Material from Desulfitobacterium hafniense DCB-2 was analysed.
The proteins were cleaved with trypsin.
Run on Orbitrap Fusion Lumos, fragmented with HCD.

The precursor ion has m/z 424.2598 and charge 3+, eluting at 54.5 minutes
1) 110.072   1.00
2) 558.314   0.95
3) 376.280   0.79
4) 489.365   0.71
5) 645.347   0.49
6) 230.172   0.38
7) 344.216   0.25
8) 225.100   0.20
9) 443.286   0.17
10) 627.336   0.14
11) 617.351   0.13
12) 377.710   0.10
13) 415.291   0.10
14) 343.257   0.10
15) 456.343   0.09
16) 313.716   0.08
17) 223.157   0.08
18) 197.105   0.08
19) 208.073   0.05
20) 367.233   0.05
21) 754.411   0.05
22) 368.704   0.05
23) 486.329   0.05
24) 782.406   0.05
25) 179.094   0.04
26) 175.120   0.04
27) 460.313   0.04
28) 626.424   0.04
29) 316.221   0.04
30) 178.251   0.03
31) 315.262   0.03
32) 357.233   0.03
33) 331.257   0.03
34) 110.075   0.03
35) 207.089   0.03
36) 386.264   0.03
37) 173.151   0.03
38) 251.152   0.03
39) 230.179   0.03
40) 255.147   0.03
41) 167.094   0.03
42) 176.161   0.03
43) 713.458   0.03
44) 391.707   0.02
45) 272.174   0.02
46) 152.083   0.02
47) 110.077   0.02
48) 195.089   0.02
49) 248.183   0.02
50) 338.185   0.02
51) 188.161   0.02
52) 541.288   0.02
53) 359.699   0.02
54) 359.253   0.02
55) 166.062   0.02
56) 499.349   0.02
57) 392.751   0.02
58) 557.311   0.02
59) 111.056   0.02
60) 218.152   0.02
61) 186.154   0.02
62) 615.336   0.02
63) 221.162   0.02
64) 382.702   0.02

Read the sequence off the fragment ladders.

For precursor m/z 424.2598 and charge 3+: neutral mass 1269.758 Da.

y series, read from the C-terminus, starting from water plus a proton (19.018):
y1 376.280: +357.262 = K(+229.16)
y2 489.365: +113.085 = L/I
y3 626.424: +137.059 = H
y4 713.458: +87.034 = S
From the last y ion to the intact peptide (MH+): 557.31 = residues not identified by this step

Start at 1.007 (a proton) and follow the b series from the N-terminus:
b1 344.216: +343.209 = N with the terminal +229.16
b2 443.286: +99.070 = V
b3 558.314: +115.028 = D
b4 645.347: +87.033 = S
b5 782.406: +137.059 = H
From: last b ion; to: whole peptide (MH+ - H2O); difference: 470.35 = a gap that fits K(+229.16) + L/I (order open)

Peptide: [TMT6plex]-NVDSHIK[TMT6plex] | calculated mass: 1269.745 Da. Telling L from I takes more than these masses.

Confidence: 99%
Interpreted peaks:
  110.072 imm. H
  197.105 int. SH-CO
  207.089 int. SH-H2O
  223.157 int. HI-CO
  225.100 int. SH
  230.172 cleaved tag
  251.152 int. HI
  313.716 y3 2+
  316.221 a1
  338.185 int. SHI
  344.216 b1
  357.233 y4 2+
  359.253 y1-NH3
  376.280 y1
  382.702 b5-H2O 2+
  391.707 b5 2+
  415.291 a2
  443.286 b2
  489.365 y2
  541.288 b3-NH3
  558.314 b3
  617.351 a4
  626.424 y3
  627.336 b4-H2O
  645.347 b4
  713.458 y4
  754.411 a5
  782.406 b5